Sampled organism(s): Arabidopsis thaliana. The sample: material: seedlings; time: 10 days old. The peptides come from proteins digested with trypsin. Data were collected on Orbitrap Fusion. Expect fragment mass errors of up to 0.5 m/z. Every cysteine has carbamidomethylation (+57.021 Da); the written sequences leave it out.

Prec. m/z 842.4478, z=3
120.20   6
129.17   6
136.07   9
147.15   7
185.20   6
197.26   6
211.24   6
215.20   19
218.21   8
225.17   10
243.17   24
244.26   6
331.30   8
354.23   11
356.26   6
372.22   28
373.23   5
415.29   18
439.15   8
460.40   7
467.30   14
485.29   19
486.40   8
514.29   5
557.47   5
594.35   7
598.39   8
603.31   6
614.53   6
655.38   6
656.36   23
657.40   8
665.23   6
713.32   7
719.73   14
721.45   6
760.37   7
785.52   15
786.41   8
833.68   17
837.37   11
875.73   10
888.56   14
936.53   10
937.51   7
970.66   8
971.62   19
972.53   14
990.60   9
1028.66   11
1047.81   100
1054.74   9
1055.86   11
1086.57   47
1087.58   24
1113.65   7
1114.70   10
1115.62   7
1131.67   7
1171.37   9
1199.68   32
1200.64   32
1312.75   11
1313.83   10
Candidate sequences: {"KQDLQGFSIPVILVENSGRCHK": "90%"}
PTMs: only the fixed ones
Theoretical neutral mass: 2524.3220 Da
Mass error: -0.2 ppm
Matched intensity: 33%
Bond coverage: 7 of 21
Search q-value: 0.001
Neutral mass: 2524.322 Da
Order not fixed by the main ion series: K1-D3, Q5-P10, V14-H21
Fragment assignments: imm(F) at 120.20; y1 at 147.15; b4(2+) at 243.17; b3-H2O at 354.23; b3 at 372.22; b3 isotope at 373.23; b4-H2O at 467.30; b4 at 485.29; b4 isotope at 486.40; b11-H2O(2+) at 598.39; y9 at 1086.57; y9 isotope at 1087.58; b10 at 1114.70; b10 isotope at 1115.62; y10 at 1199.68; y11 at 1312.75; y11 isotope at 1313.83